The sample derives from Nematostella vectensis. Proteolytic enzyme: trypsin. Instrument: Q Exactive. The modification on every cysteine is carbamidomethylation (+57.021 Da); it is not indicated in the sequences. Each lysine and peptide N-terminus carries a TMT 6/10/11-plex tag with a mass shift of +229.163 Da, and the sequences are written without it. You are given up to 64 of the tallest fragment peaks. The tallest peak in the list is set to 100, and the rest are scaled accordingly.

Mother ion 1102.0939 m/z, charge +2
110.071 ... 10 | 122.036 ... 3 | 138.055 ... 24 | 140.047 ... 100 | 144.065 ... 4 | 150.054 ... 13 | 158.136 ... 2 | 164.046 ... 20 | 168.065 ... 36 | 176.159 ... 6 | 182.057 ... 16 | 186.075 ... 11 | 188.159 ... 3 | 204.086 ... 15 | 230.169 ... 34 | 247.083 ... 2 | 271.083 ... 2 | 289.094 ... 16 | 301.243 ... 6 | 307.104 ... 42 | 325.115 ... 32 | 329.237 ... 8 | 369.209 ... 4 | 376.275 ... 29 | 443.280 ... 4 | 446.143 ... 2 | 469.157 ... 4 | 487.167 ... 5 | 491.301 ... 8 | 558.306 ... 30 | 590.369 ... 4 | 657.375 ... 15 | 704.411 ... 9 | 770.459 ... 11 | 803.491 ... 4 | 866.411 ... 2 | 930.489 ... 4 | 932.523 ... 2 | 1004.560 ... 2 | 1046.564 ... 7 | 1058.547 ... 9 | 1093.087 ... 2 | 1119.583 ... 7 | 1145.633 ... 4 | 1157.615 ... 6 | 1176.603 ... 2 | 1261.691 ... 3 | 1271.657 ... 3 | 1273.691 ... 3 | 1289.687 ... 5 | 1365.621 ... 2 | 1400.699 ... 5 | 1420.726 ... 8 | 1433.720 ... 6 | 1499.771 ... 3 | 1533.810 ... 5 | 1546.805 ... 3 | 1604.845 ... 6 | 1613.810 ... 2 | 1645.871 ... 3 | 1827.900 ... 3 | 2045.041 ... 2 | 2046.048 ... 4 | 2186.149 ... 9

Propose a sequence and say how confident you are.
VNDVICQVNEVNVDK
Estimated probability: 0.99
Other candidates: n/a

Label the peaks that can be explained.
intact tag (230.169), a1 (301.243), b1 (329.237), y1 (376.275), b2 (443.280), y2 (491.301), b3 (558.306), y3 (590.369), b4 (657.375), y4 (704.411), b5 (770.459), b6 (930.489), y6 (932.523), y7 (1046.564), b7 (1058.547), parent-H2O++ (1093.087), y8 (1145.633), b8 (1157.615), b9 (1271.657), y9 (1273.691), b10 (1400.699), y10 (1433.720), b11 (1499.771), y11 (1546.805), b12 (1613.810), y12 (1645.871), b14 (1827.900)

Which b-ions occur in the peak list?
b1, b2, b3, b4, b5, b6, b7, b8, b9, b10, b11, b12 and b14.